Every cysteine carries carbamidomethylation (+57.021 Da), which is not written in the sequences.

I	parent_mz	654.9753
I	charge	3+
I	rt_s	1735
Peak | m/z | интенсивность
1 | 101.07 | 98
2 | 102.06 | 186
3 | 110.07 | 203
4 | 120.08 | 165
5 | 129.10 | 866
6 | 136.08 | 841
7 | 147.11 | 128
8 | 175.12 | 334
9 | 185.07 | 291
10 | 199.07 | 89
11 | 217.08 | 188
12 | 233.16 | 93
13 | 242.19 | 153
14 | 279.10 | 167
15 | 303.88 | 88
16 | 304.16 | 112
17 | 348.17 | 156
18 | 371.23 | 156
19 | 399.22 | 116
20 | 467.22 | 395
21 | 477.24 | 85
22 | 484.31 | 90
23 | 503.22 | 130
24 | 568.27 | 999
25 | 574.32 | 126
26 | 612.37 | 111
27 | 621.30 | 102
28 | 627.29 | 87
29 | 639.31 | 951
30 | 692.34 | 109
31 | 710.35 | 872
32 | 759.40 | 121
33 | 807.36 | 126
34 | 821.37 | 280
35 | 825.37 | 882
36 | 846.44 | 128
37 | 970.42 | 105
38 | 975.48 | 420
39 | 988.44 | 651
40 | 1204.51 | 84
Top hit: LKEIQM[Oxidation]SEYDAATYER (confident)
Modifications: oxidation on M6; Elemental formula: C84H131N21O31S; Monoisotopic mass: 1961.9041 Da; Explained intensity: 78%; Protein match: von Willebrand factor A domain-containing protein 8 (VWA8, A3KMH1); Position in protein: 1627-1642; Observed mass: 1961.904 Da
Peak assignments:
y4: 568.27
y5: 639.31
y7: 825.37
y6: 710.35
Imm-Y: 136.08
y8: 988.44
b8: 975.48
y3: 467.22
y1: 175.12
b14-H2O++: 821.37
int. SE: 217.08
Imm-E: 102.06
int. YD: 279.10
b3: 371.23
b2: 242.19
b7: 846.44
y7-H2O: 807.36
b6: 759.40
y2: 304.16
b5: 612.37
y6-H2O: 692.34
y8-H2O: 970.42
y5-H2O: 621.30
Imm-Q: 101.07
b4: 484.31
int. SE-H2O: 199.07
b10++: 627.29
y10: 1204.51

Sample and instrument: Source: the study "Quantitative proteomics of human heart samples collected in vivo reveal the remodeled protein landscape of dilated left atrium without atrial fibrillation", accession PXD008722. Derived from Homo sapiens. Sample conditions: material: right atrium biopsy; clinical group: mitral valve regurgitation; fraction: 1. Proteolysis was carried out with trypsin. Fragment spectra were generated by HCD and measured on Q Exactive.